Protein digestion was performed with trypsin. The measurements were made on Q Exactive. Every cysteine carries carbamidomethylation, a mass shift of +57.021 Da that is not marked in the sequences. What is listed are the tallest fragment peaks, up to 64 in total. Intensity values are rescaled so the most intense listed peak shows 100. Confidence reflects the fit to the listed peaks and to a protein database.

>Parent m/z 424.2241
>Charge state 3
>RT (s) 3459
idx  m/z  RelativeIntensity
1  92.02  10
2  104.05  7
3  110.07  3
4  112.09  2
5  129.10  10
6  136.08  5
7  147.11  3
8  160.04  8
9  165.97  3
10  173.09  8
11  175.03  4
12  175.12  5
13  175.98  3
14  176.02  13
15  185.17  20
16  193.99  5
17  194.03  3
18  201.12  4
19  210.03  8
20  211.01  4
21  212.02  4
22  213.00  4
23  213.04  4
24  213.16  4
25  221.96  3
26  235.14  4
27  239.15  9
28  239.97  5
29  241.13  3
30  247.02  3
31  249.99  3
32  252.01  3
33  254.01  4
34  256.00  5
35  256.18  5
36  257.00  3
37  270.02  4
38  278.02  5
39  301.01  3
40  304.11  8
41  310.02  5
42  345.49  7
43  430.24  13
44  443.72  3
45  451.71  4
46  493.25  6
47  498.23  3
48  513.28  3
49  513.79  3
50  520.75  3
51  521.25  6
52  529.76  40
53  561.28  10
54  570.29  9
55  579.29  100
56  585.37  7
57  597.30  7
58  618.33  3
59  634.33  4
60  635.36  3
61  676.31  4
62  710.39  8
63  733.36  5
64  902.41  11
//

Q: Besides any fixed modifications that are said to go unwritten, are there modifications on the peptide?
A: No.

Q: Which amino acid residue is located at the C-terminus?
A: That is glycine (G).

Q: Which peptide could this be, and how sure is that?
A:
* IVRPEDMTRPG [high]

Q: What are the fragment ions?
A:
y(2) +PG: 173.09
y(4) +TR: 430.24
y(5) +M: 561.28
y(6) +D: 676.31
y(8) +PE: 902.41
y(8)^2: 451.71
y(9)^2 +R: 529.76
y(10)^2 +V: 579.29
b(2) +IV: 213.16
b(6): 710.39
y(9)-H2O^2: 520.75
y(9)-NH3^2: 521.25
y(10)-H2O^2: 570.29
a(2): 185.17
int(VR): 256.18
int(RPED): 498.23
imm. M: 104.05
imm. R-NH3: 112.09

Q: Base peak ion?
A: Ion y(10)^2 is the peak at m/z 579.29: the last 10 residues (VRPEDMTRPG), charge 2+.

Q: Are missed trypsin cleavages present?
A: No missed cleavages.

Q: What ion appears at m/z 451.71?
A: The ion observed at m/z 451.71 is y(8)^2. It represents the last 8 residues (PEDMTRPG), charge 2+.

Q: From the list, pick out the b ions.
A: b2 and b6.